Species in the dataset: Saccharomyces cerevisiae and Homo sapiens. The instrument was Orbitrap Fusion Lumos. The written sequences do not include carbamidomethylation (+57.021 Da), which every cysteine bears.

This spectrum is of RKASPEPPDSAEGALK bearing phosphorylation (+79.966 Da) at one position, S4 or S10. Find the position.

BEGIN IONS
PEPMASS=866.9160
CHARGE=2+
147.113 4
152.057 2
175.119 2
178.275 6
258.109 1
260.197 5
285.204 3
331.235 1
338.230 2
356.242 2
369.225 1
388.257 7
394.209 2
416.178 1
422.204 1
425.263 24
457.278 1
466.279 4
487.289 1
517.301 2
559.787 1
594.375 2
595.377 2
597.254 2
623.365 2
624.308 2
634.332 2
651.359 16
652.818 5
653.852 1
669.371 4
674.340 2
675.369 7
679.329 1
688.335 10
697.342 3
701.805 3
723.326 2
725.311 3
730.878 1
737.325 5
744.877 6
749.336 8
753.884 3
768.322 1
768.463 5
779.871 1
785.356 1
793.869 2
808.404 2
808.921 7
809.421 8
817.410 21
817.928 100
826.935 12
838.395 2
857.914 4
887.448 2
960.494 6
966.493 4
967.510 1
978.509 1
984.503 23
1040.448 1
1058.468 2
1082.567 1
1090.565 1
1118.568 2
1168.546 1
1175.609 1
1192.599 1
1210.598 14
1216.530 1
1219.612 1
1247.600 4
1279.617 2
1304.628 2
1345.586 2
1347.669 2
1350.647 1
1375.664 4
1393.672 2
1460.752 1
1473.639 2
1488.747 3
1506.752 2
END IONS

Putting the modification on S4 matches b6 at 749.336, y10 at 984.503 and y12 at 1210.598; putting it on S10 does not. S4 carries the modification: RKAS[+79.9663]PEPPDSAEGALK.

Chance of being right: 99%
Peak identities: y1 147.113; AEG internal 258.109; y2 260.197; b2 285.204; y3 331.235; b3-H2O 338.230; b3 356.242; y4 388.257; b4-H3PO4 425.263; y5 517.301; b11-H3PO4^2 559.787; PPDSAE internal 597.254; b12-H3PO4^2 624.308; b6-H3PO4 651.359; b13-H3PO4^2 652.818; y7 675.369; b14-H3PO4^2 688.335; b13^2 701.805; b14^2 737.325; b15-H3PO4^2 744.877; b6 749.336; y15-H2O^2 779.871; b15-NH3^2 785.356; b15^2 793.869; p-H3PO4^2 817.928; p-H2O^2 857.914; y9 887.448; b9-H3PO4 960.494; y10-H2O 966.493; y10-H2O M+1 967.510; y10 984.503; b9 1058.468; b11-H3PO4 1118.568; y12-H2O 1192.599; y12 1210.598; b11 1216.530; b12-H3PO4 1247.600; y13-H3PO4 1279.617; b13-H3PO4 1304.628; b12 1345.586; y14-H3PO4 1350.647; b14-H3PO4 1375.664; b14 1473.639; b15-H3PO4 1488.747